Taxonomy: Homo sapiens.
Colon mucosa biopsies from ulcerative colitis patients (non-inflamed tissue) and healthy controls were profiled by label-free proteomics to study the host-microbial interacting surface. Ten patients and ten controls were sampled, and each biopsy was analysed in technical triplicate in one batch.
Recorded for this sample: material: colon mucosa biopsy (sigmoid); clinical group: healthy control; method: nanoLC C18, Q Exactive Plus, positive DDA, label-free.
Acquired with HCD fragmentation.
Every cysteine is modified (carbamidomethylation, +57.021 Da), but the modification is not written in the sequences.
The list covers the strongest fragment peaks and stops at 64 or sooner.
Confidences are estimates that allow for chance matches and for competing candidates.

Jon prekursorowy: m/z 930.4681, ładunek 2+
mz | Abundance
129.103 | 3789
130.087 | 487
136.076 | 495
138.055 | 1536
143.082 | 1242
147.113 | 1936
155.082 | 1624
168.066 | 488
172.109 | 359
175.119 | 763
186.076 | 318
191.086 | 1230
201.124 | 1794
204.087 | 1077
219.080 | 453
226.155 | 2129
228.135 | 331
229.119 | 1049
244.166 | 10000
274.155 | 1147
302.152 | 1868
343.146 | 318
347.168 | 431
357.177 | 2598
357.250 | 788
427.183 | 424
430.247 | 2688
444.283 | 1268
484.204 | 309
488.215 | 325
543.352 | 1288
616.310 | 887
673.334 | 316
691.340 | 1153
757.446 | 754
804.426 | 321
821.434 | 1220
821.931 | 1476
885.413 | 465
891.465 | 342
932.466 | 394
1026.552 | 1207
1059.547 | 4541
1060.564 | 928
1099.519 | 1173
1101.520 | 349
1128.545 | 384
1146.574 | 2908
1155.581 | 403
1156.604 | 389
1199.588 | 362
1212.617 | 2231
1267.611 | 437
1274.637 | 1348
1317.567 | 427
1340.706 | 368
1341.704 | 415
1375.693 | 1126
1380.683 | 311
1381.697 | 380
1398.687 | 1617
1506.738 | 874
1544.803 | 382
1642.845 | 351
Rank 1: SMPGFKGEGPDVDVSLPK
How sure: 0.99
Elemental formula: C82H130N20O27S; Theoretical neutral mass: 1858.9135 Da; Precursor mass error: +4.4 ppm; Bond coverage: 12 of 17; Source protein: Neuroblast differentiation-associated protein AHNAK (AHNAK, Q09666); Location: 4789-4806
What each peak is:
y2: 244.166
y1-H2O: 129.103
int. PGFK: 430.247
y12: 1212.617
y2-H2O: 226.155
y1: 147.113
int. PGF: 302.152
y16++ isotope: 821.931
y5: 543.352
y4: 444.283
a2: 191.086
y16++: 821.434
y10: 1026.552
int. PGFKGE: 616.310
y3: 357.250
y7: 757.446
y1-NH3: 130.087
b2: 219.080
b13: 1317.567
int. PDVD: 427.183
y13 isotope: 1341.704
y11: 1155.581
y15: 1544.803
y13: 1340.706